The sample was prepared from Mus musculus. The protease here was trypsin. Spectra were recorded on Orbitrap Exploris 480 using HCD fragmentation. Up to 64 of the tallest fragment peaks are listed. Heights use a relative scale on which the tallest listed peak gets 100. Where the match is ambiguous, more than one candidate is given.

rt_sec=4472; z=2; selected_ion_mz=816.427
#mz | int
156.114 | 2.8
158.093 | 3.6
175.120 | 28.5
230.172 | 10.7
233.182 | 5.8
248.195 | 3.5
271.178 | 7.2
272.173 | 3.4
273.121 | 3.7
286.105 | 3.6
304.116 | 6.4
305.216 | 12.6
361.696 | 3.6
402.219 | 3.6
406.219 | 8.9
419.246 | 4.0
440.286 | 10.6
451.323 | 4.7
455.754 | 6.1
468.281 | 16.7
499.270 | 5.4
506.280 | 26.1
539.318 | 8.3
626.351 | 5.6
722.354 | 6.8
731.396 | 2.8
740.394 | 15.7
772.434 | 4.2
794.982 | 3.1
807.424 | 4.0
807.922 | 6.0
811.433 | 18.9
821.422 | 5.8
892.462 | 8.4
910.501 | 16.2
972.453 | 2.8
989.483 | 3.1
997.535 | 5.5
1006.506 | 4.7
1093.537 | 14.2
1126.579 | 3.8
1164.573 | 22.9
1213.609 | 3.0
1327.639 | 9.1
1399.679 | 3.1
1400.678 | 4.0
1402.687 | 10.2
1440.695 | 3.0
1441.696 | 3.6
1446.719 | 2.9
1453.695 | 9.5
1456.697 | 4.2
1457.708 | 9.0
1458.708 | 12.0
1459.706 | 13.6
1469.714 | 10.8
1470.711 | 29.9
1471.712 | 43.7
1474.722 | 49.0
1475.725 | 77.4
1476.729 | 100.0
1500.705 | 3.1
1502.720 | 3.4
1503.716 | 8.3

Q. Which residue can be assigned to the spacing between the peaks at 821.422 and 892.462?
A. The interval measures 71.040 and matches alanine (A), residue mass 71.037.

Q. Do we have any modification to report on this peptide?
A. Yes (a TMTpro tag on the N-terminus).

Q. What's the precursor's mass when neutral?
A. 1630.839 Da, which is the difference m/z − 1.00728 multiplied by 2.

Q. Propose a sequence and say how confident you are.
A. [TMTpro]-YASNAVSESMIR [almost certain]

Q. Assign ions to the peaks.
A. y1-NH3 (158.093); y1 (175.120); y2-NH3 (271.178); int. ASN (273.121); int. SES-H2O (286.105); int. SES (304.116); tag ion (305.216); y3-NH3 (402.219); y3 (419.246); a1 (440.286); b1 (468.281); y4 (506.280); b2 (539.318); b3 (626.351); y6 (722.354); b4 (740.394); prec-H2O++ (807.424); prec-NH3++ (807.922); b5 (811.433); y7 (821.422); y8 (892.462); b6 (910.501); y9-NH3 (989.483); b7 (997.535); y9 (1006.506); y10 (1093.537); b8 (1126.579); y11 (1164.573); b9 (1213.609)

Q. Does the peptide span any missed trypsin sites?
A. Count: 0.

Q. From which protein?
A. Aspartyl aminopeptidase (Dnpep, Q9Z2W0), residues 379 to 390; the same sequence is also encoded elsewhere (other genes: 1).